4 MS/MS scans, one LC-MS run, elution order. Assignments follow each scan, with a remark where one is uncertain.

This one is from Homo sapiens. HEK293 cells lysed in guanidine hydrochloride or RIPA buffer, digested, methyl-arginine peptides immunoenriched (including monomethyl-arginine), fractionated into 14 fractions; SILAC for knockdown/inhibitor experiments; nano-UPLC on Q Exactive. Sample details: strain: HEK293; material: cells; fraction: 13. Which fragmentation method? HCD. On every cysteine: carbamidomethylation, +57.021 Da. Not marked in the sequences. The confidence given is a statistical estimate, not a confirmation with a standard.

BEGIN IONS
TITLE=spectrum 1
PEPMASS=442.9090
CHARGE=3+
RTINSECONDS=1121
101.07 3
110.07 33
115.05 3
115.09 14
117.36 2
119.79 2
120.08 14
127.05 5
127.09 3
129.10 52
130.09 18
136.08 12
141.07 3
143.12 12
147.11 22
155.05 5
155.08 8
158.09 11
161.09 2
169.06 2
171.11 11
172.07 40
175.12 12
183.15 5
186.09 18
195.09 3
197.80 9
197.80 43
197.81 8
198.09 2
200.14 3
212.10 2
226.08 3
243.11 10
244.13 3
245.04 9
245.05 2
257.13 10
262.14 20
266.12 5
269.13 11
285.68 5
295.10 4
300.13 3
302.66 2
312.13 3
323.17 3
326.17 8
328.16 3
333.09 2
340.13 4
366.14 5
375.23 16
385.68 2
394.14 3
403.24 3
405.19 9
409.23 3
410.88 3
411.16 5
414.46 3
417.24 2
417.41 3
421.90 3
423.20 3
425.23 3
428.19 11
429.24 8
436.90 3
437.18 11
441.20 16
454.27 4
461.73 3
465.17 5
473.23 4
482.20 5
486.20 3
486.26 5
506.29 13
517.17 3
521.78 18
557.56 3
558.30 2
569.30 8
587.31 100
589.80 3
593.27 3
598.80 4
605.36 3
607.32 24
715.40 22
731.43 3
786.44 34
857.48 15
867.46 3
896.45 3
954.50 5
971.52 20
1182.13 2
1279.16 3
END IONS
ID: IGNANAAKPDLDK, very high, 99%
Modified residues: none
Molecular formula: C56H95N17O20
Calculated monoisotopic mass: 1325.6939 Da
Organism: Homo sapiens
Peak annotations: 587.31 is y5+, 129.10 is y1-H2O+, 786.44 is y7+, 607.32 is y12++, 715.40 is y6+, 147.11 is y1+, 971.52 is y9+, 262.14 is y2+, 130.09 is y1-NH3+, 521.78 is y10++, 375.23 is y3+, 441.20 is internal PDLD, 857.48 is y8+, 143.12 is a2+, 171.11 is b2+, 243.11 is internal GNA, 257.13 is internal ANA, 429.24 is y8++, 569.30 is y5-H2O+, 326.17 is internal PDL, 486.26 is y9++, 954.50 is y9-NH3+, 454.27 is internal KPDL, 598.80 is y12-NH3++, 473.23 is y4-NH3+, 300.13 is internal NAN, 328.16 is internal ANAA, 244.13 is y2-H2O+

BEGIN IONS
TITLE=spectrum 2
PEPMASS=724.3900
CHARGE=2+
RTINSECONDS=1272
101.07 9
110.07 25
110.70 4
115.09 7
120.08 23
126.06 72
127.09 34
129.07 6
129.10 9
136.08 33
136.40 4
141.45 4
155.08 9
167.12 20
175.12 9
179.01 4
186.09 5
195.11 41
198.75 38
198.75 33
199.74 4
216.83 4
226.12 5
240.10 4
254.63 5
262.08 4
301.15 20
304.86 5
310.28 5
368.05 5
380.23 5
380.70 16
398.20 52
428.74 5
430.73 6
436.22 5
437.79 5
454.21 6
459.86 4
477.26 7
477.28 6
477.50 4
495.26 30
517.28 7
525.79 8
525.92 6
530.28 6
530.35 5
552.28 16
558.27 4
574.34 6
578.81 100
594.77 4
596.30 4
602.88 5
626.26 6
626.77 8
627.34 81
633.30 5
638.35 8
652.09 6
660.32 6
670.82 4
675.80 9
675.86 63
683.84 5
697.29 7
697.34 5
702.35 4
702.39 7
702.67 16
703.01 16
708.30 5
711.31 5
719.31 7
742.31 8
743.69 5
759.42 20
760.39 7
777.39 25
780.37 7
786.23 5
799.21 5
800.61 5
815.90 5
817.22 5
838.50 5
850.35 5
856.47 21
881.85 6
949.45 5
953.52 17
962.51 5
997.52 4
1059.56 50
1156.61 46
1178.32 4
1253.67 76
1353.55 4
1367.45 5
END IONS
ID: PPPPPGKPQGPPPQG, very high, 99%
Modified residues: none
Molecular formula: C67H102N18O18
Calculated monoisotopic mass: 1446.7619 Da
Peak annotations: 578.81 is y12++, 627.34 is y13++, 1253.67 is y13+, 675.86 is y14++, 398.20 is y4+, 1059.56 is y11+, 1156.61 is y12+, 195.11 is b2+, 127.09 is internal PG-CO, 495.26 is y5+, 777.39 is y8+, 301.15 is y3+, 167.12 is a2+, 953.52 is b10+, 552.28 is y6+, 155.08 is internal PG, 101.07 is imm(Q), 525.79 is b11++, 517.28 is b11-NH3++, 477.26 is b10++, 574.34 is internal PPPPGK, 477.28 is internal PPPGK, 530.28 is y11++, 962.51 is y10+, 226.12 is internal PQ, 380.23 is internal PPGK, 186.09 is y2-H2O+

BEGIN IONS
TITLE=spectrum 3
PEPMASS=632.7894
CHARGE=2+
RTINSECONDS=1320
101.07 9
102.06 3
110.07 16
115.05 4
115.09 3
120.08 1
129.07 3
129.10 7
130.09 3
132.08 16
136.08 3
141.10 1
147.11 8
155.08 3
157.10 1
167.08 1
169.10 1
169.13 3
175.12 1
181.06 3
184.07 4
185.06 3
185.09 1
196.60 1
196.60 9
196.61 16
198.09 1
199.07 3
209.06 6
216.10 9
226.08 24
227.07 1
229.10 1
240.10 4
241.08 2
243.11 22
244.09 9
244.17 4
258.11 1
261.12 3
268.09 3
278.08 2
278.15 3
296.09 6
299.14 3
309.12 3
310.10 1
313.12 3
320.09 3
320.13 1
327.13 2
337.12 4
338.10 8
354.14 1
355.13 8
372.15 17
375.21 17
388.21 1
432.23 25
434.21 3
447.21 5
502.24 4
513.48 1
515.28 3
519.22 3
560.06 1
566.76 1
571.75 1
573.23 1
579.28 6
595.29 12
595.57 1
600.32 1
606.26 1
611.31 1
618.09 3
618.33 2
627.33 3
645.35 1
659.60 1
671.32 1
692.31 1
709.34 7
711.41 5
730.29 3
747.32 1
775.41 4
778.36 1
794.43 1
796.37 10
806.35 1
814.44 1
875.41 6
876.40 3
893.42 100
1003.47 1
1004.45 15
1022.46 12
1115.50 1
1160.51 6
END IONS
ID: NQQ[Deamidated]PSNYGPMK, low, 60%; or N[Deamidated]QQPSNYGPMK, very low, 25%; or NQ[Deamidated]QPSNYGPMK, very low, 10%
Organism: Homo sapiens
Peak annotations for the leading candidate: 893.42 is y8+, 432.23 is y4+, 226.08 is b2-NH3+, 243.11 is b2+, 375.21 is y3+, 372.15 is b3+, 1004.45 is y9-H2O+, 595.29 is y5+, 1022.46 is y9+, 796.37 is y7+, 101.07 is imm(Q), 355.13 is b3-NH3+, 147.11 is y1+, 709.34 is y6+, 129.10 is y1-H2O+, 875.41 is y8-H2O+, 447.21 is y8++, 130.09 is y1-NH3+, 299.14 is internal PSN, 136.08 is imm(Y), 519.22 is internal PSNYG, 278.15 is y2+, 876.40 is y8-NH3+, 155.08 is internal GP, 354.14 is b3-H2O+, 566.76 is y10-H2O++, 167.08 is internal PS-H2O, 692.31 is y6-NH3+, 185.09 is internal PS, 258.11 is internal QQ[Deamidated], 229.10 is internal PM, 157.10 is internal PS-CO, 778.36 is y7-H2O+

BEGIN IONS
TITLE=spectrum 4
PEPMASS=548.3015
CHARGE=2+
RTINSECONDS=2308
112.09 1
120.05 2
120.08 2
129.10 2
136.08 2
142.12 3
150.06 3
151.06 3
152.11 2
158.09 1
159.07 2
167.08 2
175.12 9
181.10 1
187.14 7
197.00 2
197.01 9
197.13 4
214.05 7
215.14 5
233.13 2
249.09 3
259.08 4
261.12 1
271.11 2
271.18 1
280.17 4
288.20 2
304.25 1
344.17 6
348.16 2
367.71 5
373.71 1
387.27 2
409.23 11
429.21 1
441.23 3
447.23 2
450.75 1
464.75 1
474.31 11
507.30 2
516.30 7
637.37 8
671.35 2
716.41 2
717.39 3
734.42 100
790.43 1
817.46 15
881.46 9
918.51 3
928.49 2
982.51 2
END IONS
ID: LTM[Oxidation]PYSVIR, very high, 99%
Modified residues: oxidation on M3
Molecular formula: C49H82N12O14S
Calculated monoisotopic mass: 1094.5794 Da
Peak annotations: 734.42 is y6+, 817.46 is y7-CH4SO+, 409.23 is y7-CH4SO++, 474.31 is y4+, 175.12 is y1+, 881.46 is y7+, 637.37 is y5+, 516.30 is prec-CH4SO++, 187.14 is a2+, 344.17 is b3-H2O+, 367.71 is y6++, 215.14 is b2+, 197.13 is b2-H2O+, 441.23 is y7++, 918.51 is y8-CH4SO+, 249.09 is internal TM[Oxidation], 717.39 is y6-NH3+, 288.20 is y2+, 348.16 is internal PYS, 387.27 is y3+, 716.41 is y6-H2O+, 136.08 is imm(Y), 447.23 is internal PYSV, 982.51 is y8+, 233.13 is internal PY-CO, 261.12 is internal PY, 158.09 is y1-NH3+, 112.09 is imm(R-NH3), 271.18 is y2-NH3+